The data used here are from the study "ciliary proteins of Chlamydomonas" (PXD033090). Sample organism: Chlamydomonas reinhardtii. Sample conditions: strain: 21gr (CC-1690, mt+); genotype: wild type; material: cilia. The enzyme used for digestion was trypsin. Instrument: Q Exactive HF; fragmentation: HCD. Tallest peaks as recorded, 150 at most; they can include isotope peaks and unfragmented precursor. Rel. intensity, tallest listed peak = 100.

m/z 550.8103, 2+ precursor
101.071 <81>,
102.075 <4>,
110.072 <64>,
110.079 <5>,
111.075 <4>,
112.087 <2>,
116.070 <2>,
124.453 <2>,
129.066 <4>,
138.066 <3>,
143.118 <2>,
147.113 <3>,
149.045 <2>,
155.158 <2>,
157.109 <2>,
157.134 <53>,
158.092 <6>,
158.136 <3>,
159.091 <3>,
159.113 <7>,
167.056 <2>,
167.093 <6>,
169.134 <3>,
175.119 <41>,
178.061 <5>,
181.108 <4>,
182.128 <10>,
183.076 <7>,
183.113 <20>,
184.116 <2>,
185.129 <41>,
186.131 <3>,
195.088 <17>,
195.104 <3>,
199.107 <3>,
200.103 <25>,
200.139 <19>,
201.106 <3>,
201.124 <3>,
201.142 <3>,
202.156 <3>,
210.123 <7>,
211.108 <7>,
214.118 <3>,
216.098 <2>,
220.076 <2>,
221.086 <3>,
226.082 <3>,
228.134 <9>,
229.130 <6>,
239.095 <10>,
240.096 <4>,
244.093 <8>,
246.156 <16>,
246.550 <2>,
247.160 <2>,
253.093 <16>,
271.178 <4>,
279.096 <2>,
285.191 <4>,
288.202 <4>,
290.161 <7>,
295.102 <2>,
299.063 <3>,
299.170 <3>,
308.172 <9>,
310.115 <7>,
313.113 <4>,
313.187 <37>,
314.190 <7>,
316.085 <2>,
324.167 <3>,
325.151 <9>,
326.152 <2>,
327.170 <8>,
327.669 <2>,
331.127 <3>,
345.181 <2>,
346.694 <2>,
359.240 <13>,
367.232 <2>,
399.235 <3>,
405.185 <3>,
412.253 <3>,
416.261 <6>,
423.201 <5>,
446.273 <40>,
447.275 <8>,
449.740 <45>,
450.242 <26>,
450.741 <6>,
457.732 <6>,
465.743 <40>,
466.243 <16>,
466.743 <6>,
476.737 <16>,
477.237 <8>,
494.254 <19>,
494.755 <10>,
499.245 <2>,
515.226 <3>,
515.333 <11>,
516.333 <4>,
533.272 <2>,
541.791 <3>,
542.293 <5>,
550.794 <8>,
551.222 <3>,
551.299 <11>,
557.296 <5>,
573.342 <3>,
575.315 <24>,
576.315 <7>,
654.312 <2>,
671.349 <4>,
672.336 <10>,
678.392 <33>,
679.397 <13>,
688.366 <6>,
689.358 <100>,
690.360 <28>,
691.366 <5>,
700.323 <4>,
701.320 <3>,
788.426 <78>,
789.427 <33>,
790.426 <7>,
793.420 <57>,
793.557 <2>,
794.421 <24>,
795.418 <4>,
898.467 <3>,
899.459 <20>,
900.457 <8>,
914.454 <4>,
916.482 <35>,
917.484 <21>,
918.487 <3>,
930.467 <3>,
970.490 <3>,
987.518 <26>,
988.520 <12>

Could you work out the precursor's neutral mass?
With 1.00728 as the proton mass, (m/z − 1.00728) × 2 = 1099.606 Da.

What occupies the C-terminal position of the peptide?
R, arginine.

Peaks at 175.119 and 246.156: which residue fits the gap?
It works out to 71.037, which fits alanine (A) (residue mass 71.037).

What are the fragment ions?
- 101.071: imm. Q
- 102.075: imm. Q isotope
- 112.087: imm. R-NH3
- 157.109: y1-H2O+
- 157.134: a2+
- 158.092: y1-NH3+
- 158.136: a2+ isotope
- 175.119: y1+
- 183.113: int(SI-H2O)
- 184.116: int(SI-H2O) isotope
- 185.129: b2+
- 186.131: b2+ isotope
- 200.103: int(AQ)
- 200.139: int(QV-CO)
- 201.106: int(AQ) isotope
- 201.124: int(SI)
- 201.142: int(QV-CO) isotope
- 214.118: int(VN)
- 216.098: int(NE-CO)
- 226.082: int(NE-H2O)
- 228.134: int(QV)
- 229.130: y2-NH3+
- 244.093: int(NE)
- 246.156: y2+
- 247.160: y2+ isotope
- 285.191: a3+
- 299.170: int(AQV)
- 313.113: int(NES-H2O)
- 313.187: b3+
- 314.190: b3+ isotope
- 331.127: int(NES)
- 345.181: y6++
- 359.240: y3+
- 412.253: b4+
- 446.273: y4+
- 447.275: y4+ isotope
- 449.740: y8-H2O++
- 450.242: y8-H2O++ isotope
- 450.741: y8-H2O++ 2nd isotope
- 542.293: precursor-NH3++
- 575.315: y5+
- 576.315: y5+ isotope
- 671.349: y6-H2O+
- 672.336: y6-NH3+
- 689.358: y6+
- 690.360: y6+ isotope
- 691.366: y6+ 2nd isotope
- 788.426: y7+
- 789.427: y7+ isotope
- 790.426: y7+ 2nd isotope
- 898.467: y8-H2O+
- 899.459: y8-NH3+
- 900.457: y8-NH3+ isotope
- 916.482: y8+
- 917.484: y8+ isotope
- 918.487: y8+ 2nd isotope
- 970.490: y9-NH3+
- 987.518: y9+
- 988.520: y9+ isotope

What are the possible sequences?
LAQVNESIAR (near certain, 99%)

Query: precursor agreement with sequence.
Computed m/z 550.8066, giving +6.8 ppm error.